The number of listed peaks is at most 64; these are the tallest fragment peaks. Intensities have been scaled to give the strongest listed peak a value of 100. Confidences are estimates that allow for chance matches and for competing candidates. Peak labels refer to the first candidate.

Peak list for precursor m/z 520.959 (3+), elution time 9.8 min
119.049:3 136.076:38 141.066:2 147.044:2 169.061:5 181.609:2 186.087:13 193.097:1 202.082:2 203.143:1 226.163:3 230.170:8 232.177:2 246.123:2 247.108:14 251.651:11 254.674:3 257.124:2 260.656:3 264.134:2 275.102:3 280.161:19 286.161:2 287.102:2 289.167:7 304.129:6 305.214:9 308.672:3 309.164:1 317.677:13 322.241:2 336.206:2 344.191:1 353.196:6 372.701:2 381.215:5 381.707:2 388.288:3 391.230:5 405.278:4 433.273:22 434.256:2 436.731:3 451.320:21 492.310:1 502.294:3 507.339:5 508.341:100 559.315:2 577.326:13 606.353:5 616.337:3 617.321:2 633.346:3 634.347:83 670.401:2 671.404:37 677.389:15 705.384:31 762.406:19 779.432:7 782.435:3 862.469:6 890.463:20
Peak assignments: 136.08 imm Y, 186.09 int GQ, 202.08 int SGG, 226.16 y1++, 254.67 y2++, 257.12 int AGQ, 305.21 tag ion, 336.21 y3++, 405.28 a1+, 433.27 b1+, 451.32 y1+, 492.31 a2+, 502.29 b2-H2O+, 508.34 y2+, 559.32 b3-H2O+, 577.33 b3+, 606.35 a4+, 616.34 b4-H2O+, 617.32 b4-NH3+, 634.35 b4+, 671.40 y3+, 677.39 a5+, 705.38 b5+, 762.41 b6+, 782.44 y4-NH3+, 862.47 a7+, 890.46 b7+
Candidate: [TMTpro]-QSGGAGQYGK[TMTpro] (confident)
Modifications: a TMTpro tag on the N-terminus and a TMTpro tag on K10
Formula: C55[13C]14H111N15[15N]4O21
Intensity explained: 74%
Bonds covered: 8 of 9
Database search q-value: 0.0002
Order not fixed by the main ion series: S2-G3

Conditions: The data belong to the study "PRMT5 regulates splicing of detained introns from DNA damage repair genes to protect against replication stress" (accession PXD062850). The analysed material came from Homo sapiens. The enzyme used for digestion was trypsin. Instrument: Orbitrap Eclipse, HCD.